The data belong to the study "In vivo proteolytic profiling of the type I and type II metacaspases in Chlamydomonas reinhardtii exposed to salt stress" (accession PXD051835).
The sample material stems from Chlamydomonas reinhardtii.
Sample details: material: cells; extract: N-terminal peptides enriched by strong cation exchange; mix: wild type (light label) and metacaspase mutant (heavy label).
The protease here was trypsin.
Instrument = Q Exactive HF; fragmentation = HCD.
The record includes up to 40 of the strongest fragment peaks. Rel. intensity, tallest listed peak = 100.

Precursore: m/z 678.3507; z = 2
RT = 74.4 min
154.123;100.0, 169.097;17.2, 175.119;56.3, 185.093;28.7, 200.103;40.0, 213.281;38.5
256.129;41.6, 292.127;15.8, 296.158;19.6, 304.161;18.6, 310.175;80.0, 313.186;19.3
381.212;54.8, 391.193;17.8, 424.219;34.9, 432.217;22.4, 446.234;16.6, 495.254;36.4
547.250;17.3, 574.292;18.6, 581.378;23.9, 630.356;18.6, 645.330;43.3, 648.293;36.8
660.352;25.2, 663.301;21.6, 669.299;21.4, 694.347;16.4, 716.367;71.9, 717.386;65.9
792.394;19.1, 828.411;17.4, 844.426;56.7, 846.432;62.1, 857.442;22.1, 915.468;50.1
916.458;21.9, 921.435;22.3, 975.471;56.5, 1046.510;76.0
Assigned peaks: 175.119 y1, 446.234 y4, 574.292 y5, 645.330 y6, 716.367 y7, 844.426 y8, 915.468 y9, 313.186 b3, 296.158 b3-NH3, 424.219 b4-NH3, 495.254 b5-NH3, 694.347 b7-NH3
Candidates, best first: {"QLAQAQAAQAEAR": "99%"}
PTMs: none | Formula: C55H94N20O20 | Theoretical neutral mass: 1354.6953 Da | Mass error: -6.2 ppm | Intensity explained: 30% | Cleavages seen: 8 of 12 | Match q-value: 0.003 | Source protein: GrpE protein homolog (CHLRE_14g632000v5, A0A2K3CYR7) | Neutral mass: 1354.687 Da